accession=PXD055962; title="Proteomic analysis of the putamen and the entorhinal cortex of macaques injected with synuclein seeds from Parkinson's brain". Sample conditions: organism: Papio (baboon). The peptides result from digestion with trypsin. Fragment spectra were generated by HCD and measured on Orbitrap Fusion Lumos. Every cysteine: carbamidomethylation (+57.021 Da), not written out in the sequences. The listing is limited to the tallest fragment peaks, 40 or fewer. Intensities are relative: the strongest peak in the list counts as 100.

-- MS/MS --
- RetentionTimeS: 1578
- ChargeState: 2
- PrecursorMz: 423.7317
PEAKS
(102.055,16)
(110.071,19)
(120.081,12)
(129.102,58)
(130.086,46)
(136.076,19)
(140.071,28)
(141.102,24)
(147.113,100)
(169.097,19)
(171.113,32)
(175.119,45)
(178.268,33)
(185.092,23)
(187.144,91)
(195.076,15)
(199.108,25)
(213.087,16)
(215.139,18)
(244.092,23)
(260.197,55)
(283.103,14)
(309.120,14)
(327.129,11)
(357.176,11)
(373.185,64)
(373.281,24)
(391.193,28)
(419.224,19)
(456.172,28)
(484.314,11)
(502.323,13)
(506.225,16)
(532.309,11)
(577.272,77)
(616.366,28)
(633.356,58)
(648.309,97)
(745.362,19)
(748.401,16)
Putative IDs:
1. ETNELLK [almost certain, 99%]
Modified residues: none; Precursor error: -0.7 ppm; Explained intensity: 33%; Bond coverage: 5 of 6; Protein match: Syntaxin-12 (STX12, A0A096MY17)
Matched peaks: 147.11 [y1]; 260.20 [y2]; 373.28 [y3]; 502.32 [y4]; 616.37 [y5]; 129.10 [y1-H2O]; 130.09 [y1-NH3]; 484.31 [y4-H2O]; 213.09 [b2-H2O]; 327.13 [b3-H2O]; 456.17 [b4-H2O]; 102.06 [a1]; 357.18 [int(NEL)]